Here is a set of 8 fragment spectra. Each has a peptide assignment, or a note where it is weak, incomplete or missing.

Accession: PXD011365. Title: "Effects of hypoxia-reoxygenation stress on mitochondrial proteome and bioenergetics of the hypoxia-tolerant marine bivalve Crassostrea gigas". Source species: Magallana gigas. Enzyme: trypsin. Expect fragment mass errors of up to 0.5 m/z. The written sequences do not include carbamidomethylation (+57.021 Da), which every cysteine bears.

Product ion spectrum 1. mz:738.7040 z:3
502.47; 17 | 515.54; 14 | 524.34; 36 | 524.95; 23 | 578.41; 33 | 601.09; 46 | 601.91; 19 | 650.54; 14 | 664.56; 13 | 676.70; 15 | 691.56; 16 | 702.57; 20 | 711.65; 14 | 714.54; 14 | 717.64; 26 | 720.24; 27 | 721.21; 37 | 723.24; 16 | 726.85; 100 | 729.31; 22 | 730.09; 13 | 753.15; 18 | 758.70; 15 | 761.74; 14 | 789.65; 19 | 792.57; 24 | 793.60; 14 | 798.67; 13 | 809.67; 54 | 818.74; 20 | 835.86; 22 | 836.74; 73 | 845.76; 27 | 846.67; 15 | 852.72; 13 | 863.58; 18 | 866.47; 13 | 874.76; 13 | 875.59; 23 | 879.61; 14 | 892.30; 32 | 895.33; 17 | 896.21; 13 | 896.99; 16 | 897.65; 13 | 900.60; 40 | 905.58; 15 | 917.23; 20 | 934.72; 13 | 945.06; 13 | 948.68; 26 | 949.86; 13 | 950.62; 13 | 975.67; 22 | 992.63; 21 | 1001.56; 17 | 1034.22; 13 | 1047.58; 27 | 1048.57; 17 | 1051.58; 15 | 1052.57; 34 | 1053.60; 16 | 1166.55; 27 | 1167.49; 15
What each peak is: [(524.34, "y10++"), (578.41, "y5"), (691.56, "y6"), (711.65, "b14++"), (792.57, "y7"), (793.60, "y7 13C"), (798.67, "y15++"), (809.67, "b16-H2O++"), (818.74, "b16++"), (863.58, "y8"), (892.30, "b17++"), (934.72, "y18++"), (948.68, "b18++"), (950.62, "y9"), (1047.58, "y10"), (1048.57, "y10 13C"), (1052.57, "b10"), (1053.60, "b10 13C"), (1166.55, "b11"), (1167.49, "b11 13C")]
Possible identities:
1) FVVNSAGDDFNPSATIFIGNK via the M+1 peak, probability 0.95
Modified residues: none
Chemical formula: C100H149N25O32
Residues whose order the peaks leave open: F1-V3, N4-A6, G7-F10, G19-K21

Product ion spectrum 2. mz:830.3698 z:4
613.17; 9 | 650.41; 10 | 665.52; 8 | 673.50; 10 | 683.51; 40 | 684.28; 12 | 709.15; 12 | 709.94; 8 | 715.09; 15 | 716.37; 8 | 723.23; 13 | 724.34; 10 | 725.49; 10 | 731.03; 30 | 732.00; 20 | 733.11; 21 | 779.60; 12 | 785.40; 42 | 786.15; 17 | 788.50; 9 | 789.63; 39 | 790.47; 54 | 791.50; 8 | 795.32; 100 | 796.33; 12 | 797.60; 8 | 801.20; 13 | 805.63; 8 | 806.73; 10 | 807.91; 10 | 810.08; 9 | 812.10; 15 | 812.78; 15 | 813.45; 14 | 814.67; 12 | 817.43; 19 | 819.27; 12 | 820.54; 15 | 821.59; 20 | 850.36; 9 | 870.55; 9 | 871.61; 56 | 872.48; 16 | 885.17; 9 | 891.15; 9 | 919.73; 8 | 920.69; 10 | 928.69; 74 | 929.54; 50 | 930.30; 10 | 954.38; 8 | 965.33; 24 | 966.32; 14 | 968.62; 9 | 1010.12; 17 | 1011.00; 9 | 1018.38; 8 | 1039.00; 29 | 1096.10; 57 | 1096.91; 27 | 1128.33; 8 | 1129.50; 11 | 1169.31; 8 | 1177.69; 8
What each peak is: [(650.41, "b11++"), (683.51, "y11++"), (731.03, "y18+++"), (733.11, "y12++ or y6"), (785.40, "y19+++"), (790.47, "y13++"), (850.36, "b7"), (870.55, "b14++"), (871.61, "y14++"), (928.69, "y15++"), (965.33, "b8"), (966.32, "b8 13C"), (1039.00, "y17++"), (1096.10, "y18++"), (1177.69, "y19++")]
Possible identities:
1) YSQKDDLDYNGYNYN(+0.98)VPLQMYDNNSKR, probability 0.25
2) YSQKDDLDYNGYN(+0.98)YNVPLQMYDNNSKR, probability 0.15
3) YSQKDDLDYNGYNYNVPLQMYDN(+0.98)NSKR, probability 0.10
4) YSQKDDLDYNGYNYNVPLQMYDNN(+0.98)SKR, probability 0.10

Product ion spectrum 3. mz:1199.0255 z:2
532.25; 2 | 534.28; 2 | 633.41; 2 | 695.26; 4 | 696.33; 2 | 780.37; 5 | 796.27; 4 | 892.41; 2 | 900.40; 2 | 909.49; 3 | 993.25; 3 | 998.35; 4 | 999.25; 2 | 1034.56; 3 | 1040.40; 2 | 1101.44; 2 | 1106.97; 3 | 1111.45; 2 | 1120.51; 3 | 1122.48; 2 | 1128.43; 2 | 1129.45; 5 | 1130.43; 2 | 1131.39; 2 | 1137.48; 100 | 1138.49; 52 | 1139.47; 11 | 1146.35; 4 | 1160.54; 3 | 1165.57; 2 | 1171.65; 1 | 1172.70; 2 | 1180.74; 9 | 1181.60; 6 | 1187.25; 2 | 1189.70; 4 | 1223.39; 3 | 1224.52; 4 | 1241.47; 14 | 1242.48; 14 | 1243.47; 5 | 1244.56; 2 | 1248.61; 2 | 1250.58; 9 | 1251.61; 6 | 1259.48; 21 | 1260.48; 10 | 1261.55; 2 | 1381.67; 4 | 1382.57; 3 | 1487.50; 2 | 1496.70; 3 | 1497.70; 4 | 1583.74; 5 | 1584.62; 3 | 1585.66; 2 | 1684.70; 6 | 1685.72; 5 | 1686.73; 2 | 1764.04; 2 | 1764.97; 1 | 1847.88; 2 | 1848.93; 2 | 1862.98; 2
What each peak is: [(534.28, "y4"), (695.26, "b6-NH3"), (696.33, "b6-NH3 13C"), (780.37, "y6"), (796.27, "b7-NH3"), (909.49, "y7"), (998.35, "b9-NH3"), (999.25, "b9-NH3 13C"), (1040.40, "y8"), (1120.51, "y9-NH3"), (1128.43, "b10-H2O"), (1129.45, "b10-NH3"), (1130.43, "b10-NH3 13C"), (1137.48, "y9"), (1138.49, "y9 13C"), (1146.35, "b10"), (1189.70, "p-H2O++"), (1241.47, "b11-H2O"), (1250.58, "y10"), (1251.61, "y10 13C"), (1259.48, "b11"), (1260.48, "b11 13C"), (1381.67, "y11"), (1382.57, "y11 13C"), (1496.70, "y12"), (1583.74, "y13"), (1584.62, "y13 13C"), (1684.70, "y14"), (1685.72, "y14 13C")]
Possible identities:
1) QFSDAYTSDMIPMEFVNNMR via the M+1 peak, probability 0.99
Modified residues: none
Chemical formula: C103H154N26O34S3
Residues whose order the peaks leave open: Q1-Y6, F15-V16, N17-R20

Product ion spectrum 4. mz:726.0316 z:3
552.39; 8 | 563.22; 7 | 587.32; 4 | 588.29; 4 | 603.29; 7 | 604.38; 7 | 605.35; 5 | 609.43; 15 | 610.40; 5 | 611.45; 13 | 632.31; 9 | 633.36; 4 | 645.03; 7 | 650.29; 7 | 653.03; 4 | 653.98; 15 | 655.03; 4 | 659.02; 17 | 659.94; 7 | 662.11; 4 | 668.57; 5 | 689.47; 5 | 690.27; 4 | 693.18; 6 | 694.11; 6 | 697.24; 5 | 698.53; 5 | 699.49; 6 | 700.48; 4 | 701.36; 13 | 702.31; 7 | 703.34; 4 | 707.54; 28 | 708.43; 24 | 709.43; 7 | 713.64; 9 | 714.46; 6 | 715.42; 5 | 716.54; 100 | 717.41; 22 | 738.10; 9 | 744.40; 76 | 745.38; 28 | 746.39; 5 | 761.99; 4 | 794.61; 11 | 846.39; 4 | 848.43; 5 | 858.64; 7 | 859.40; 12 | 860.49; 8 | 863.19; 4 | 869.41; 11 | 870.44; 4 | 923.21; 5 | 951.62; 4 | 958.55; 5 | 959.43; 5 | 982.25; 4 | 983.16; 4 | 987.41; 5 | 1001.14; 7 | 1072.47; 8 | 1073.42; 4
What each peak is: [(588.29, "b5"), (609.43, "b11++"), (653.98, "y11++"), (659.02, "b12++ or y17+++"), (701.36, "b6"), (702.31, "b6 13C"), (707.54, "b13-H2O++"), (716.54, "b13++"), (738.10, "y13++"), (744.40, "y6"), (745.38, "y6 13C"), (794.61, "y14++"), (859.40, "y7"), (860.49, "y7 13C"), (869.41, "b8"), (870.44, "b8 13C"), (958.55, "y8"), (1072.47, "y9"), (1073.42, "y9 13C")]
Possible identities:
1) SNEEKLPAPHNVDPPVFER via the M+1 peak, probability 0.99
Modified residues: none
Chemical formula: C96H147N27O31
Protein match: non-specific serine/threonine protein kinase (A0A8W8LQI9)
Location: 195-213
Residues whose order the peaks leave open: S1-K5, P7-A8, P9-H10, P14-R19

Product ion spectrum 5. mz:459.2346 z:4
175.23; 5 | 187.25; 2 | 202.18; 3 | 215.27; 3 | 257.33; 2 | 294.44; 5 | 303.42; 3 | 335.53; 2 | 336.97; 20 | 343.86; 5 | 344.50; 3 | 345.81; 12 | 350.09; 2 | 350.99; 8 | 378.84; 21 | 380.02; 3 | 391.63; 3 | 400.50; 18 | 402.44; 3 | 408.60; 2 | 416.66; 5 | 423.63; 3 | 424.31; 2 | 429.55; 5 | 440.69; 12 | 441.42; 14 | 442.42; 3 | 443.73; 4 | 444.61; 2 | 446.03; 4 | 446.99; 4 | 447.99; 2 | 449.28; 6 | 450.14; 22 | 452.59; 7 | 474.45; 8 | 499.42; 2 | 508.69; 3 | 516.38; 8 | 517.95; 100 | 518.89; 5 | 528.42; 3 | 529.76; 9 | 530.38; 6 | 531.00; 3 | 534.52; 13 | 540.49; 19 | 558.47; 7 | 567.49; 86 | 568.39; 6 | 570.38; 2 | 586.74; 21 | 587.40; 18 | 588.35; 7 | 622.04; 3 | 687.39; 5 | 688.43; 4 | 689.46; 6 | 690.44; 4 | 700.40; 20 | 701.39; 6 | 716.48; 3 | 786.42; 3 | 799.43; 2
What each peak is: [(175.23, "y1"), (215.27, "b2"), (345.81, "y9+++"), (350.99, "b6++"), (378.84, "y10+++"), (400.50, "b7++"), (450.14, "y3"), (474.45, "y8++"), (517.95, "y9++"), (540.49, "y14+++"), (567.49, "y10++"), (587.40, "y4 or b5"), (700.40, "b6"), (701.39, "b6 13C"), (799.43, "b7")]
Possible identities:
1) TLEQDIVSDTSGHFKR via the M+1 peak, probability 0.99
Modified residues: none
Chemical formula: C78H125N23O28
Residues whose order the peaks leave open: T1-L2, E3-I6, D9-H13, F14-K15

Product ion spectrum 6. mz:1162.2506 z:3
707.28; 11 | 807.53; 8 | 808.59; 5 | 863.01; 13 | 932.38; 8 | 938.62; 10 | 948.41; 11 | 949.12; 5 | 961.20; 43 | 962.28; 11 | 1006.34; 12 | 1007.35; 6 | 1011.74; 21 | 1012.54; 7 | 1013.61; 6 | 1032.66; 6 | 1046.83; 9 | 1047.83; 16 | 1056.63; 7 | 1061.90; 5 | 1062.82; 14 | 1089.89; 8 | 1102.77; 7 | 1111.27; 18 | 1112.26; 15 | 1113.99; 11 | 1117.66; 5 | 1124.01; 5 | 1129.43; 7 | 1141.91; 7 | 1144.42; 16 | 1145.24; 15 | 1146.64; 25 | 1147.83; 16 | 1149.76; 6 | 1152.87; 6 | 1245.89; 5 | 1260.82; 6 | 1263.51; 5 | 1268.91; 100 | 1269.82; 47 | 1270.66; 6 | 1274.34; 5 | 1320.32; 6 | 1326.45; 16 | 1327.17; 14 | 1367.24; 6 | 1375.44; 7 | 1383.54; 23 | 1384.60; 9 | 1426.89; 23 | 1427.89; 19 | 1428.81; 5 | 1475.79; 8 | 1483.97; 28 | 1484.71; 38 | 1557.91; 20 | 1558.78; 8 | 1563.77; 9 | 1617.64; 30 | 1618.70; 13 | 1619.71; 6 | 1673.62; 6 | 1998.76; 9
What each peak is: [(807.53, "y7"), (863.01, "y15++"), (938.62, "y8"), (948.41, "b9"), (961.20, "y17++"), (1011.74, "y18++"), (1046.83, "y19++"), (1111.27, "y20++"), (1146.64, "y21++"), (1263.51, "b12"), (1268.91, "y23++"), (1326.45, "y24++"), (1383.54, "y25++"), (1426.89, "y26++"), (1483.97, "y27++"), (1563.77, "b15")]
Possible identities:
1) VAEAFNSNDPFAQATPVTENTQNVMPLQKPPK via the M+1 peak, probability 0.85
Modified residues: none
Chemical formula: C153H239N41O50S
Residues whose order the peaks leave open: V1-F5, P10-F11, P16-V17, T18-V24, P26-K32

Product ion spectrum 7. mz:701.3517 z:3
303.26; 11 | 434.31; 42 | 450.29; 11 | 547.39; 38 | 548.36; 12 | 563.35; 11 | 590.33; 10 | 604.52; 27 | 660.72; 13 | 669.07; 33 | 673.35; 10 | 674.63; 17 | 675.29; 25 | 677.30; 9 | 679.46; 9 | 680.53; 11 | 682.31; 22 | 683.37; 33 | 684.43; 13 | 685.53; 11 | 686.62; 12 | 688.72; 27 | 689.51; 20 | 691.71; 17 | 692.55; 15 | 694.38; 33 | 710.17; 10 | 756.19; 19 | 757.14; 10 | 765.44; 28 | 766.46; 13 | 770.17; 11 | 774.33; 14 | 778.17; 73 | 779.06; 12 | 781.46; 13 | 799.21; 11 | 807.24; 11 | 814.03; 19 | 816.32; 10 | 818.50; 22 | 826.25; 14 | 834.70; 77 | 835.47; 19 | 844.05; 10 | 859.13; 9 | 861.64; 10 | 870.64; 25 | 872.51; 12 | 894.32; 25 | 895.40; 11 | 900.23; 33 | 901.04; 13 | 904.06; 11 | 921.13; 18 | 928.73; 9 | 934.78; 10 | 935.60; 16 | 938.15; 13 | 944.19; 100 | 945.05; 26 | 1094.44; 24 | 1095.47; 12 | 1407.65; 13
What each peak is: [(303.26, "y2"), (434.31, "y3"), (547.39, "y4"), (548.36, "y4 13C"), (590.33, "b5"), (604.52, "b10++"), (669.07, "b11++"), (677.30, "y5-NH3 or a6"), (694.38, "y5"), (765.44, "y6"), (766.46, "y6 13C"), (778.17, "b13++"), (814.03, "y13++"), (818.50, "b7"), (834.70, "b14++"), (870.64, "y14++"), (894.32, "y7"), (895.40, "y7 13C"), (900.23, "b15++"), (944.19, "y15++"), (1094.44, "b9"), (1095.47, "b9 13C"), (1407.65, "b12")]
Possible identities:
1) TLFIDDLM(+15.99)ELEAFLMQR via the M+1 peak, probability 0.99
Modified residues: oxidation on M8
Chemical formula: C94H149N21O29S2
Residues whose order the peaks leave open: T1-L2, D6-L7, M8-E9, Q16-R17

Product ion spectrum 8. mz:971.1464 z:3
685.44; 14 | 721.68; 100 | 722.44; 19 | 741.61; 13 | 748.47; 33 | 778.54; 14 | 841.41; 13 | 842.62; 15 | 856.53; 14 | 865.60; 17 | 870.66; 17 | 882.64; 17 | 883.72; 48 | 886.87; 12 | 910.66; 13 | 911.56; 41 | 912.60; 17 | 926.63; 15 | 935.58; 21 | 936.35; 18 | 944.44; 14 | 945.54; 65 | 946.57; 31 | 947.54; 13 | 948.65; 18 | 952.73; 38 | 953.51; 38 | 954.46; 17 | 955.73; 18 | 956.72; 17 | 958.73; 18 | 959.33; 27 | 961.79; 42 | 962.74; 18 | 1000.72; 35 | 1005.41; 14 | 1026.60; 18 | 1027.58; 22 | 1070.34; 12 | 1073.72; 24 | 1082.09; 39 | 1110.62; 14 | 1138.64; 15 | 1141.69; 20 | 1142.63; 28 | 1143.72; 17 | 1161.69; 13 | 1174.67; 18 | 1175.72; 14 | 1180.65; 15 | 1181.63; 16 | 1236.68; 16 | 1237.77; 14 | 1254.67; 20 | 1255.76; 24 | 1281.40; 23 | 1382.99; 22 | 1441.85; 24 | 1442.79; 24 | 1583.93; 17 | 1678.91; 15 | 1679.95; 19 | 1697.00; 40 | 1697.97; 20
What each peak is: [(748.47, "y8"), (865.60, "y16++"), (886.87, "b15++"), (911.56, "y9"), (912.60, "y9 13C"), (944.44, "b16++"), (1000.72, "b17++"), (1082.09, "b18++"), (1110.62, "b9 or b19++"), (1138.64, "y11"), (1181.63, "b10"), (1382.99, "b25++")]
Possible identities:
1) DIQNHLFIEAGQYNENLYGTSVASVK via the M+1 peak, probability 0.80